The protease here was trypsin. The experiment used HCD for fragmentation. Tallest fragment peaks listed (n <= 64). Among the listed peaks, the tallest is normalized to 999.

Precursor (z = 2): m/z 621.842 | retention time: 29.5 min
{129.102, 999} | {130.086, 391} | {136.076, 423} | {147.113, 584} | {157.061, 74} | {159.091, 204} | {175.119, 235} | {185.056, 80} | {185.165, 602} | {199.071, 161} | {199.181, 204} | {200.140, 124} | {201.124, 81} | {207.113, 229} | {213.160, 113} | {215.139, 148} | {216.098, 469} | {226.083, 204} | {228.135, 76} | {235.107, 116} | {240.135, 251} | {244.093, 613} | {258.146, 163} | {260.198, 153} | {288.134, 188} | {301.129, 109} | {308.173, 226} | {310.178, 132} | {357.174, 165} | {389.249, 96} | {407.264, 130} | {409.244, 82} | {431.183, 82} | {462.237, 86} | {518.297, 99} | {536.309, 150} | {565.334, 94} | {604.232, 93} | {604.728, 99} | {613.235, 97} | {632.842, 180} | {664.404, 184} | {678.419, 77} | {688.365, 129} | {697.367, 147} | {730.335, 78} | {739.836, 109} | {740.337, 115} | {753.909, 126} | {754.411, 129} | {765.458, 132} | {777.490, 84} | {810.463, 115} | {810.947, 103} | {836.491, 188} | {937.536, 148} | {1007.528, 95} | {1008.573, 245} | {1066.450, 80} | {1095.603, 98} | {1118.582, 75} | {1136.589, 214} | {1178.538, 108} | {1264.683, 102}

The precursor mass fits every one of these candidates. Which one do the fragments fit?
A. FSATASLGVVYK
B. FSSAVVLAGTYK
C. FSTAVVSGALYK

Option A: FSATASLGVVYK. Matches (b and y ions) = 11 for A, 5 for B and 6 for C.

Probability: 99%
What each peak is: 129.10 y1-H2O, 147.11 y1, 136.08 imm(Y), 130.09 y1-NH3, 240.14 int. SLG-H2O, 1008.57 y10, 207.11 a2, 288.13 b3-H2O, 836.49 y8, 258.15 int. SLG, 937.54 y9, 310.18 y2, 765.46 y7, 235.11 b2, 1095.60 y11, 565.33 y5, 409.24 y3, 678.42 y6